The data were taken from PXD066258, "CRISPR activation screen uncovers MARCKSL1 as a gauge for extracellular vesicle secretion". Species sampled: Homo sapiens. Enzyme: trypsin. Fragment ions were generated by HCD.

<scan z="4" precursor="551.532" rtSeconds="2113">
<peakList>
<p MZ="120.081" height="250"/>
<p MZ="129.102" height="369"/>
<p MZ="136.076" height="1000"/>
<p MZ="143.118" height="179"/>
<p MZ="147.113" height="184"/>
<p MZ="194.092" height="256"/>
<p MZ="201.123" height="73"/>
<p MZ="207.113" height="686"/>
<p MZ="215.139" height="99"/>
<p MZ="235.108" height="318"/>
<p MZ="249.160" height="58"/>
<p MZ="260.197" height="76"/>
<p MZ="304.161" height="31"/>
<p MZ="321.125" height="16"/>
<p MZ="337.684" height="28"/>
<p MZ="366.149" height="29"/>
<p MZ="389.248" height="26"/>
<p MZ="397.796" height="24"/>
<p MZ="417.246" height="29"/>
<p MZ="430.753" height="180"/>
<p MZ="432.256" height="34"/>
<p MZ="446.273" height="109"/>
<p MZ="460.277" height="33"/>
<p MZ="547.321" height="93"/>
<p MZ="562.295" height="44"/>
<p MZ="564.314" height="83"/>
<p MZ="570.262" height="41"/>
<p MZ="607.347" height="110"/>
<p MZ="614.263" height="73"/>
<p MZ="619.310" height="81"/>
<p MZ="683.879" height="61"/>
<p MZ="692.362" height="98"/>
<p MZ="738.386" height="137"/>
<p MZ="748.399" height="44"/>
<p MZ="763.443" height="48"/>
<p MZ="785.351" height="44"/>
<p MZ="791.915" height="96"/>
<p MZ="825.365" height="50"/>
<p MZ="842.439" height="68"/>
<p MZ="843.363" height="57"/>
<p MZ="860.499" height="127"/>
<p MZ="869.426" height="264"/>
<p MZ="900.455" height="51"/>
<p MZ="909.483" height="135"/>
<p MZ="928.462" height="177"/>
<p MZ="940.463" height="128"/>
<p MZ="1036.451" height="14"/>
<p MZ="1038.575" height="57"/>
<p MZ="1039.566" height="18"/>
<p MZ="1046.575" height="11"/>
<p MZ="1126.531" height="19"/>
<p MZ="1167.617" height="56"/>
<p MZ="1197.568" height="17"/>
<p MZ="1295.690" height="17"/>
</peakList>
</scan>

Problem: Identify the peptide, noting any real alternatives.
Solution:
1. AYLGDTSEAKEFAKQFLER [near certain, 99%]

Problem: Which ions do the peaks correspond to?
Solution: 304.16 (y2), 417.25 (y3), 564.31 (y4), 1038.58 (y8), 1167.62 (y9), 683.88 (y11++), 748.40 (y12++), 791.92 (y13++), 842.44 (y14++), 928.46 (y16++), 619.31 (y16+++), 235.11 (b2), 337.68 (y5-H2O++), 207.11 (a2), 120.08 (immonium F), 136.08 (immonium Y)

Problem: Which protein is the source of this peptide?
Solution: GRB10-interacting GYF protein 2 (GIGYF2, Q6Y7W6), residues 1176 to 1194.